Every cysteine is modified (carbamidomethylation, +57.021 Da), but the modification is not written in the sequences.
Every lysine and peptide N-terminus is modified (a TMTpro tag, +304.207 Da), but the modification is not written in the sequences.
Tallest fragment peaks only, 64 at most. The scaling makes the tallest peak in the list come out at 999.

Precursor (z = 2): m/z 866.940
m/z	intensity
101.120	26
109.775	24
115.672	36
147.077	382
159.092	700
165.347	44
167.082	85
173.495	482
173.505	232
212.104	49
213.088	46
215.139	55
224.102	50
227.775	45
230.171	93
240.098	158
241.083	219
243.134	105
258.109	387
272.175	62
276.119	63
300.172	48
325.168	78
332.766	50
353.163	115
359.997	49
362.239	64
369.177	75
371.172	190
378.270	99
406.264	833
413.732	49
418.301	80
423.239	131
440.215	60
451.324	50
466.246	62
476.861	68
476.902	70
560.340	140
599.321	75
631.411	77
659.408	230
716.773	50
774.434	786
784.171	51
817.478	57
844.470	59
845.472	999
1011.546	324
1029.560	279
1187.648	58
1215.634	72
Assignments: 147.077 (y1 +Q); 276.119 (y2 +E); 406.264 (b1 +T); 560.340 (b3 +PG); 659.408 (b4 +V); 774.434 (b5 +D); 845.472 (b6 +A); 1029.560 (b8 +PS); 1215.634 (b9 +W); 258.109 (y2-H2O); 1011.546 (b8-H2O); 378.270 (a1); 631.411 (a4); 817.478 (a6); 1187.648 (a9); 215.139 (int. LE-CO); 243.134 (int. LE); 272.175 (int. WL-CO); 300.172 (int. WL); 353.163 (int. PSW-H2O); 369.177 (int. PGVD); 371.172 (int. PSW); 440.215 (int. PGVDA); 159.092 (imm W)
Peptide matches:
1. TPGVDAPSWLEEQ (near certain)
Chemical formula: C71[13C]7H118N16[15N]2O26 | Calculated mass: 1731.8640 Da | Backbone bonds with an ion: 9 of 12 | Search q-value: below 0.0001 | Measured neutral mass: 1731.865 Da | Stretches of unproven order: P2-G3, P7-S8, L10-E11

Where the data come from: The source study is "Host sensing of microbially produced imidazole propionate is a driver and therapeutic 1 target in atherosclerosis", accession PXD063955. The sample material stems from Mus musculus. Protein digestion was performed with trypsin. The instrument was Orbitrap Fusion, and the fragmentation method was HCD.